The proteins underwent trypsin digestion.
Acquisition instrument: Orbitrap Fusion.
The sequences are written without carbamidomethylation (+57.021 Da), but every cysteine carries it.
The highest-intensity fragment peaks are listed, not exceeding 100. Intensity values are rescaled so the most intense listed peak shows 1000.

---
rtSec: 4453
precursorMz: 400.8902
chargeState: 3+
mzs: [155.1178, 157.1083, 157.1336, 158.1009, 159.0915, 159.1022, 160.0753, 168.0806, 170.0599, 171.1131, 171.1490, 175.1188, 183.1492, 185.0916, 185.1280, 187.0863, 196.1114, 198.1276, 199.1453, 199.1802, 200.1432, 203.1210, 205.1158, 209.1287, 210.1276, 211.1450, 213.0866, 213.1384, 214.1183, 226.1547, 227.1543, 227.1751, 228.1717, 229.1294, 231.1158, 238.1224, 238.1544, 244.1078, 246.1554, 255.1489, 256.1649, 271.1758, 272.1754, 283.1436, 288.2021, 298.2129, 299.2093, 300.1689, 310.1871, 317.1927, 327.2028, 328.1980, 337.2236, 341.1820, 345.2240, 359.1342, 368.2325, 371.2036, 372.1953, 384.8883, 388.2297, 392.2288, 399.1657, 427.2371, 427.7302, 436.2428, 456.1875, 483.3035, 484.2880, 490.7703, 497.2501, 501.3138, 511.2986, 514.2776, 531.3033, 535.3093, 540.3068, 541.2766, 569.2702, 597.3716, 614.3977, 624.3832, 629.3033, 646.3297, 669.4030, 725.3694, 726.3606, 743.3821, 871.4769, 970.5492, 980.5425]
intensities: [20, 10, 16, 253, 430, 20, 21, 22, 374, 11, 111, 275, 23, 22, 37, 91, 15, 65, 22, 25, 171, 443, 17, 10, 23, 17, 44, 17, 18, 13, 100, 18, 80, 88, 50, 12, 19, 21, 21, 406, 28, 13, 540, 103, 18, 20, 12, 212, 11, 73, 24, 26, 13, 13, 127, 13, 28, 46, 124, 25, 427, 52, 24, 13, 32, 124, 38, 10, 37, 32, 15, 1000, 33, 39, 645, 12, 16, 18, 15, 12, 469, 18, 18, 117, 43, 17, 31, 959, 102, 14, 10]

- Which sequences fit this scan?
  MVVKPDWGIR - near certain, 99%

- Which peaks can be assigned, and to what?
  157.11  y1-H2O
159.09  imm(W)
175.12  y1
203.12  a2
231.12  b2
271.18  y2-NH3
288.20  y2
328.20  y3-NH3
341.18  int(KPD)
345.22  y3
359.13  int(DWG)
372.20  y6^2+
399.17  int(PDW)
427.24  y7-H2O^2+
427.73  y7-NH3^2+
436.24  y7^2+
456.19  int(PDWG)
514.28  y4-NH3
531.30  y4
535.31  y9^2+
569.27  int(PDWGI)
629.30  y5-NH3
646.33  y5
725.37  y6-H2O
726.36  y6-NH3
743.38  y6
871.48  y7
970.55  y8
Likely co-fragmented peptide: WLIAAAR/2 at m/z 400.74, with y2 246.16, b2 300.17, y3 317.19, y4 388.23, b4 484.29, y5 501.31, y6 614.40